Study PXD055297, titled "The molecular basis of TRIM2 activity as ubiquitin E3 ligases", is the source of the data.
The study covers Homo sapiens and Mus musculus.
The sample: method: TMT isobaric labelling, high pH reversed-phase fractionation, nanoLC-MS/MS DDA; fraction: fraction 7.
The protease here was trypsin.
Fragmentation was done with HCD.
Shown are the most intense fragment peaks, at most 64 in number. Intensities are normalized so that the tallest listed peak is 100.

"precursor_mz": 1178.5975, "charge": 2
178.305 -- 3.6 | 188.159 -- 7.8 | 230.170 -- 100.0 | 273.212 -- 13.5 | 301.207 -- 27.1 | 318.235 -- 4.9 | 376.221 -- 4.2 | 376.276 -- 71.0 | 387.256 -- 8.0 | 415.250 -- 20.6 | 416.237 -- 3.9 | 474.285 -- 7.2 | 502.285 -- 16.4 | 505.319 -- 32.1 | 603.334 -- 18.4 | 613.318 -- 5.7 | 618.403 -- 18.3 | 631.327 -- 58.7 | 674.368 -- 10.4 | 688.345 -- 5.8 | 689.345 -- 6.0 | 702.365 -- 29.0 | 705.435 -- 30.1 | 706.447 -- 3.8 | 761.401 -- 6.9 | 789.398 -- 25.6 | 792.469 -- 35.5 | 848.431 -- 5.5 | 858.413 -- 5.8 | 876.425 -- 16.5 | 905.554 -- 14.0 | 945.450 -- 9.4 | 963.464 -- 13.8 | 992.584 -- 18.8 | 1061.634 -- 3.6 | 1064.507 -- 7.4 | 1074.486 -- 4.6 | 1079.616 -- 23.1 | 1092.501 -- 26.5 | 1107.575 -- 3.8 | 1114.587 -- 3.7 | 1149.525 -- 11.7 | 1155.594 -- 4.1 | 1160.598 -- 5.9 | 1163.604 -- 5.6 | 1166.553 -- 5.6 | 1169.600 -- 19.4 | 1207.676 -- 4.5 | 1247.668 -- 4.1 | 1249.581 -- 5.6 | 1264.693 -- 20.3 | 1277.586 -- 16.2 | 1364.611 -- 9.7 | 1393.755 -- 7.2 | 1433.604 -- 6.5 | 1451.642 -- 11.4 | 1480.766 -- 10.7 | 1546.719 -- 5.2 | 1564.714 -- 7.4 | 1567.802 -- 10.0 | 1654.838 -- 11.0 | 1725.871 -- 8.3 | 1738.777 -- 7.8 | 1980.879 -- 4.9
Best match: [+229.1629]-ANSEASSSEGQSSLSSLEK[+229.1629], secure, 99%
Modifications: a TMT 6/10/11-plex tag on the N-terminus and a TMT 6/10/11-plex tag on K19
Formula: C90[13C]8H164N24[15N]2O40
Calculated mass: 2355.1807 Da
Precursor mass error: -0.1 ppm
Cleavages seen: 18 of 18
Interpreted peaks:
230.17,tag ion
273.21,a1
301.21,b1
376.28,y1
387.26,a2
415.25,b2
474.29,a3
502.29,b3
505.32,y2
603.33,a4
613.32,b4-18
618.40,y3
631.33,b4
674.37,a5
702.37,b5
705.44,y4
761.40,a6
789.40,b6
792.47,y5
848.43,a7
858.41,b7-18
876.43,b7
905.55,y6
945.45,b8-18
963.46,b8
992.58,y7
1064.51,a9
1074.49,b9-18
1079.62,y8
1092.50,b9
1149.53,b10
1169.60,precursor-18^2+
1207.68,y9
1247.67,y10-17
1249.58,a11
1264.69,y10
1277.59,b11
1364.61,b12
1393.76,y11
1451.64,b13
1480.77,y12
1546.72,b14-18
1564.71,b14
1567.80,y13
1654.84,y14
1725.87,y15
1738.78,b16